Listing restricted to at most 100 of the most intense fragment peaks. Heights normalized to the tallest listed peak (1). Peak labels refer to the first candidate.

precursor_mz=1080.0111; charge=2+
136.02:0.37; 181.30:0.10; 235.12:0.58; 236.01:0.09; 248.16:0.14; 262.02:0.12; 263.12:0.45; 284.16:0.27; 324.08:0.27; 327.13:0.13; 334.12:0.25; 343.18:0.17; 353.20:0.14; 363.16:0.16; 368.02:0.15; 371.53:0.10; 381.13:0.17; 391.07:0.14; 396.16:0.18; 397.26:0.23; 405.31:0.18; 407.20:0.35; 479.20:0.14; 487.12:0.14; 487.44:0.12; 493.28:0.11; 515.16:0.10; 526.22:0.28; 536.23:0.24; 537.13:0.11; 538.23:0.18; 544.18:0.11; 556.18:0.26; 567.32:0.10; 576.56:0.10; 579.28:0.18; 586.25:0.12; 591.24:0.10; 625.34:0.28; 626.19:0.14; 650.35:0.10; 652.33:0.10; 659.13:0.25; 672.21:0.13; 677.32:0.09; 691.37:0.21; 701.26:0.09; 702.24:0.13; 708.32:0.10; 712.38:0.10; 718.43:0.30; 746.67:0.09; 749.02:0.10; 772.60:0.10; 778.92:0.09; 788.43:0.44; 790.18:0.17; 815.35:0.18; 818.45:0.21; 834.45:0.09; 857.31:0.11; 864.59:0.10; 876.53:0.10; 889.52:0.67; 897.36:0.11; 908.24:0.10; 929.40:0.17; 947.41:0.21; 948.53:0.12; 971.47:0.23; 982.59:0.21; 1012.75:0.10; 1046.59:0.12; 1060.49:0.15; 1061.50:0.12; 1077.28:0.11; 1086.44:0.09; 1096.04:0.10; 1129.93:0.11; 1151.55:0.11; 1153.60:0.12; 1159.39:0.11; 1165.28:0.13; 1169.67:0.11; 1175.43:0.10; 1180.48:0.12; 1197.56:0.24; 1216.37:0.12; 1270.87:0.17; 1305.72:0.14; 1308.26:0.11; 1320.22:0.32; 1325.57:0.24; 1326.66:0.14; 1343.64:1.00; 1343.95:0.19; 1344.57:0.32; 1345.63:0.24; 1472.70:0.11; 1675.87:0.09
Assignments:
  284.16 y2
  397.26 y3
  526.22 y4
  625.34 y5
  788.43 y6
  889.52 y7
  1343.64 y12
  1472.70 y13
  263.12 b2
  586.25 b4
  235.12 a2
  136.02 imm Y
  626.19 y5 iso1
Proposed peptide: VYYC(+57.02)TEPASQATYVELHK
Probability correct: 99%
Close rivals: n/a
Elemental formula: C97H143N23O31S
Calculated mass: 2158.0041 Da
Mass error: +1.6 ppm
Explained intensity: 28%
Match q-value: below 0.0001
Neutral mass: 2158.008 Da

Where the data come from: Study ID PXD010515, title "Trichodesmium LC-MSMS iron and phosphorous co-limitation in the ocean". Species sampled: Trichodesmium erythraeum IMS101. Experimental condition: strain: IMS101. Proteins were digested with trypsin. The data come from Orbitrap Fusion. Fragments were measured at unit resolution, so match them within 0.5 m/z.